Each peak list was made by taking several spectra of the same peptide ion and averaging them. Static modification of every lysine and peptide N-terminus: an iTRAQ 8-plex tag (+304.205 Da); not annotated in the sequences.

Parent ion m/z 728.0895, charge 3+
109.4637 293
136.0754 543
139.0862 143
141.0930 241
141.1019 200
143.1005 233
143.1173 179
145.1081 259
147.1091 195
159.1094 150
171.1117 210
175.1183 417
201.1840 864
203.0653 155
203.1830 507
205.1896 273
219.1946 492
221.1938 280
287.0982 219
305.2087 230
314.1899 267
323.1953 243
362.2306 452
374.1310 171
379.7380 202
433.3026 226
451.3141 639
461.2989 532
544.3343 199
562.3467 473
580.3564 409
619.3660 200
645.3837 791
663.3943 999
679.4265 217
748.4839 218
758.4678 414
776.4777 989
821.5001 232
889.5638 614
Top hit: GVTTIIGGGDSVAAVEK, firm
Elemental formula: C81[13C]14H164N24[15N]2O31
Calculated monoisotopic mass: 2181.2466 Da
Intensity explained: 58%
Bond coverage: 10 of 16
Fragment matches: y1 = 451.3141, y2 = 580.3564, y3 = 679.4265, y5 = 821.5001, b1 = 362.2306, b2 = 461.2989, b3 = 562.3467, b4 = 663.3943, b5 = 776.4777, b6 = 889.5638, b3-H2O = 544.3343, b4-H2O = 645.3837, b5-H2O = 758.4678, a2 = 433.3026, a5 = 748.4839, internal IG-CO = 143.1173, internal IG = 171.1117, internal DS = 203.0653, internal GGGD = 287.0982, cleaved tag = 305.2087

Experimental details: The biological source of the sample is Arabidopsis thaliana. The experiment used HCD for fragmentation.